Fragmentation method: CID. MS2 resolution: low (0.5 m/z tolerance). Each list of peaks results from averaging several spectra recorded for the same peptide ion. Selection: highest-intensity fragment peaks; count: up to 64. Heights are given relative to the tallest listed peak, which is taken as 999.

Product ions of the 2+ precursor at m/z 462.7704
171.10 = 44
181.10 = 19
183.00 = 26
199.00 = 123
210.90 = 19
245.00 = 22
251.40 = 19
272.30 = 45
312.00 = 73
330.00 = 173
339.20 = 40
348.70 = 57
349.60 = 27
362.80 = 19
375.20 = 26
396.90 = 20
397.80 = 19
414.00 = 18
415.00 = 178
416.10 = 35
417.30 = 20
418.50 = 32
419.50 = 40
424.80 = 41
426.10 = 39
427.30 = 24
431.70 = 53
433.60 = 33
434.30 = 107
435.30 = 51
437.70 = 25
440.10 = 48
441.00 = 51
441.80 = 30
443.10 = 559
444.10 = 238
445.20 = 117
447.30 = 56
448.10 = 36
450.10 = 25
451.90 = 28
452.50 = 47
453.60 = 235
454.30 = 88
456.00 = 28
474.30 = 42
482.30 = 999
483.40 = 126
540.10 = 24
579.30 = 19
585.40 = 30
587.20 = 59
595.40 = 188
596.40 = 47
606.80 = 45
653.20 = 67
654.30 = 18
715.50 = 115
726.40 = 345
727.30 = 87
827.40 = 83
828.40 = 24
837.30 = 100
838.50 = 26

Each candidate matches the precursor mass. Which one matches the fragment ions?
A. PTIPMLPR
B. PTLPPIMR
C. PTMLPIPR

Candidate C: PTMLPIPR. Matched b and y ions: 8 for A, 6 for B and 11 for C.

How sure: 99%
Labelled peaks: 171.10 a2, 199.00 b2, 312.00 b3-H2O, 330.00 b3, 443.10 b4, 453.60 precursor-H2O^2+, 482.30 y4, 483.40 y4 13C, 540.10 b5, 595.40 y5, 596.40 y5 13C, 653.20 b6, 654.30 b6 13C, 726.40 y6, 727.30 y6 13C, 827.40 y7, 828.40 y7 13C